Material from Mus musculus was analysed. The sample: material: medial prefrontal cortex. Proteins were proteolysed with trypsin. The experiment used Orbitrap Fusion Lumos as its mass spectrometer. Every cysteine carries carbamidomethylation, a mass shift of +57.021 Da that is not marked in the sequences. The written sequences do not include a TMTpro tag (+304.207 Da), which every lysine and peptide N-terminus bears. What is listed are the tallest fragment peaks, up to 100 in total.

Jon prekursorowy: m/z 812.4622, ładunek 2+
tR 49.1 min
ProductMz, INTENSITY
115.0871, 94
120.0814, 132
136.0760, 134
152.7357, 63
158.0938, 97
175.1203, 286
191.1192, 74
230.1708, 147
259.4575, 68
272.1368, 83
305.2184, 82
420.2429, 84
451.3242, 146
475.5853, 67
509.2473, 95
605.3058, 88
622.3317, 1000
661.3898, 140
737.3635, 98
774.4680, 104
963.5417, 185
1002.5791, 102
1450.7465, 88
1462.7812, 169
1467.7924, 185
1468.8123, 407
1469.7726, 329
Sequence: NLELLDLGYNR
Confidence in the match: 99%
Calculated mass: 1622.8953 Da; Mass error: +9.0 ppm; Explained intensity: 55%; Backbone bonds with an ion: 6 of 10; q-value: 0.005; Protein match: Leucine-rich repeat transmembrane neuronal protein 3 (Lrrtm3, Q8BZ81); Protein positions: 182-192; Order not fixed by the main ion series: N1-E3, G8-N10
Peak labels:
ion	m/z
y5+	622.3317
y1+	175.1203
y8+	963.5417
b3+	661.3898
Imm-Y	136.0760
b4+	774.4680
b6+	1002.5791
y6+	737.3635
y1-NH3+	158.0938
y4+	509.2473
y5-NH3+	605.3058
y2-NH3+	272.1368
cleaved tag	305.2184